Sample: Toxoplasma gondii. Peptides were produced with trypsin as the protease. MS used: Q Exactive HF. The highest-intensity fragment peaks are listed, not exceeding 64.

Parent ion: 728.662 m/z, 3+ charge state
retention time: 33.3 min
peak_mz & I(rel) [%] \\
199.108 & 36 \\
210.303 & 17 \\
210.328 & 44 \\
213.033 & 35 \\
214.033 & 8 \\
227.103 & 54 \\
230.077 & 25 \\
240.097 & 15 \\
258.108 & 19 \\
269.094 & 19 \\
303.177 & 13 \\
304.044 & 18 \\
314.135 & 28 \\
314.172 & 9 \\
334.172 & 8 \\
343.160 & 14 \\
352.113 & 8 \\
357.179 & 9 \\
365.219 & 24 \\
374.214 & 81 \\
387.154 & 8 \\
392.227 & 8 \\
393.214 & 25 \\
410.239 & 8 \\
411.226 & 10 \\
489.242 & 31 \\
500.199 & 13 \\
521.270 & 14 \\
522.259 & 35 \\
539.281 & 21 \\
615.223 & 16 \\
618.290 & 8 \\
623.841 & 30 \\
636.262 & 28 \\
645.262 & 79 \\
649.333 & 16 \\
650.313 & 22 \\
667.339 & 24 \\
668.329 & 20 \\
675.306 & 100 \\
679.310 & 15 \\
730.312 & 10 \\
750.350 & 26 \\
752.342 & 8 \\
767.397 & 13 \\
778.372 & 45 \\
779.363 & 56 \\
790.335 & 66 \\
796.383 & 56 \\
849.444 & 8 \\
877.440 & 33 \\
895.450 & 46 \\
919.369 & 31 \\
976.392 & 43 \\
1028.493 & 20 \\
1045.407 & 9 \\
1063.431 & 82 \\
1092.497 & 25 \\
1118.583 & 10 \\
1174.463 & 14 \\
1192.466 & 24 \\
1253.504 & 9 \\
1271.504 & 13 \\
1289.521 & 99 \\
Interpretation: QPALEQEVPESGEDGEDARQ
ID confidence: 99%
Modified residues: none; Calculated monoisotopic mass: 2182.9614 Da; Backbone bonds with an ion: 15 of 19; Residues the ladder does not order: Q1-L4, R19-Q20
Peak labels:
y6	675.306
y12	1289.521
y10	1063.431
y3	374.214
y12++	645.262
y7	790.335
b7-NH3	779.363
b7	796.383
PE internal	227.103
b8	895.450
b7-H2O	778.372
y9	976.392
PE-CO internal	199.108
b5-NH3	522.259
b8-H2O	877.440
y4	489.242
y8	919.369
y12-H2O++	636.262
PES internal	314.135
b4-NH3	393.214
y11	1192.466
b6	667.339
b6-NH3	650.313
b5	539.281
EQ internal	258.108
b6-H2O	649.333
PESGED internal	615.223
EQ-H2O internal	240.097
y11-H2O	1174.463
b5-H2O	521.270
y2	303.177
PESGE internal	500.199
y12-H2O	1271.504
PALE internal	411.226
y10-H2O	1045.407
ALE internal	314.172
y5	618.290
y7-NH3++	387.154
b4-H2O	392.227
b4	410.239